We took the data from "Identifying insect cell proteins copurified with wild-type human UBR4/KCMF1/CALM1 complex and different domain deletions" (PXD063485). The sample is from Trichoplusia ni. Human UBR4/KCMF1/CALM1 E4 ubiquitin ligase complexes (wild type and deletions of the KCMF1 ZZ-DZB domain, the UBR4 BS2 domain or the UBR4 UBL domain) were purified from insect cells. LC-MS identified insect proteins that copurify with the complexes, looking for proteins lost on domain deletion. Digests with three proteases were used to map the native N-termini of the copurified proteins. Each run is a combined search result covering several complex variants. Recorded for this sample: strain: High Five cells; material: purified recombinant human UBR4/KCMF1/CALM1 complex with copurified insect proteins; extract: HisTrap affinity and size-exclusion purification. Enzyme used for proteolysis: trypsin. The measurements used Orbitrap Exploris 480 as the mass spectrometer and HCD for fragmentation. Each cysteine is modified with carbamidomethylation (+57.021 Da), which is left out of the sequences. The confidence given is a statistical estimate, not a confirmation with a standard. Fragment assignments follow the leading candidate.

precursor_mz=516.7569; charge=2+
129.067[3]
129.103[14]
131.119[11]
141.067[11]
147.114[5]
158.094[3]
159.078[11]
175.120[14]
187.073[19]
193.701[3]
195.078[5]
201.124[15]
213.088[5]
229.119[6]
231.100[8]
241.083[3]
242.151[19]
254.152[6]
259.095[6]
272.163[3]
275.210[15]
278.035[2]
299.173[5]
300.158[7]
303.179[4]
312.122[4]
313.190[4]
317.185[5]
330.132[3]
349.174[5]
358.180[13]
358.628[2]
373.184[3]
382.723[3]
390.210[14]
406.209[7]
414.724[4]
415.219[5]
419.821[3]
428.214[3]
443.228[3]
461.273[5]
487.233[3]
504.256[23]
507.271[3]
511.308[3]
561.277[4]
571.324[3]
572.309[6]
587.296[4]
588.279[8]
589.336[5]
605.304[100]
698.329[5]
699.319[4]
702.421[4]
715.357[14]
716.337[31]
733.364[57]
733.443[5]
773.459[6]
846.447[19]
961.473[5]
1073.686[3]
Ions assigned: 158.094 [y1-17] | 159.078 [a2] | 175.120 [y1] | 187.073 [b2] | 201.124 [internal-DL-28] | 229.119 [internal-DL] | 242.151 [internal-LQ] | 272.163 [a3] | 300.158 [b3] | 303.179 [y2] | 358.180 [y6-18^2] | 373.184 [y3-17] | 390.210 [y3] | 414.724 [y7-18^2] | 415.219 [y7-17^2] | 428.214 [b4] | 487.233 [y4-17] | 504.256 [y4] | 587.296 [y5-18] | 588.279 [y5-17] | 605.304 [y5] | 715.357 [y6-18] | 716.337 [y6-17] | 733.364 [y6] | 846.447 [y7] | 961.473 [y8]
Likeliest peptide: ADLQTNSQR
How sure: secure, 99%
Mods: none
Monoisotopic mass: 1031.4996 Da
Explained intensity: 67%
Protein: Trafficking protein particle complex subunit 13 (LOC113498428, A0A7E5W0R5)
Residues: 100-108
Precursor neutral mass: 1031.499 Da
Order not fixed by the main ion series: none